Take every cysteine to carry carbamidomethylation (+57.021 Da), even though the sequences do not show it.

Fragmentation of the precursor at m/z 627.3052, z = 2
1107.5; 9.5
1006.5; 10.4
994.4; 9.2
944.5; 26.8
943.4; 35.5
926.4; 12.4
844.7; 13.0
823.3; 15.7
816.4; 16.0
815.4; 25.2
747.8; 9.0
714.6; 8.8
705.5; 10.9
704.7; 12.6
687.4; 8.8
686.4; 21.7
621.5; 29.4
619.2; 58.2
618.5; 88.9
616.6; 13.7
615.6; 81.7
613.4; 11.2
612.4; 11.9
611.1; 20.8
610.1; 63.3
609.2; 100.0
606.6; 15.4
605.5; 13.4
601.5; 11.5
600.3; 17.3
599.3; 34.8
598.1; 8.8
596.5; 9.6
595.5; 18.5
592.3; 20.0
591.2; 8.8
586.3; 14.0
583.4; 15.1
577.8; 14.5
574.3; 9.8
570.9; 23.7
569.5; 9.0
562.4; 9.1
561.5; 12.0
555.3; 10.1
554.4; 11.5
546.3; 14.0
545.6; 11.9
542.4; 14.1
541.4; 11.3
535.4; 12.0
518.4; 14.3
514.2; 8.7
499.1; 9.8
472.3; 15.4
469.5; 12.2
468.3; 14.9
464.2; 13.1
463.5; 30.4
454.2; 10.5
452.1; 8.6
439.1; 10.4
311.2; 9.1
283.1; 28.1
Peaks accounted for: 283.1: a2; 311.2: b2; 439.1: b3; 468.3: y4; 472.3: y8 2+; 599.3: y5; 600.3: y5 isotope; 618.5: precursor-H2O 2+; 686.4: y6; 687.4: y6 isotope; 815.4: y7; 816.4: y7 isotope; 926.4: y8-NH3; 943.4: y8; 944.5: y8 isotope; 994.4: b8; 1107.5: b9
Rank 1: YFQESMAHLK
Confidence: very strong
Mods: none
Monoisotopic mass: 1252.5910 Da
Matched intensity: 30%
Cleavages seen: 7 of 9
Observed mass: 1252.596 Da

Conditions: Recorded for this sample: run type: standard; material: synthetic tryptic peptide pool. Tandem mass spectra were obtained on Orbitrap Fusion ETD by means of CID fragmentation. Fragment m/z values are accurate only to about 0.5. Source: synthetic peptides.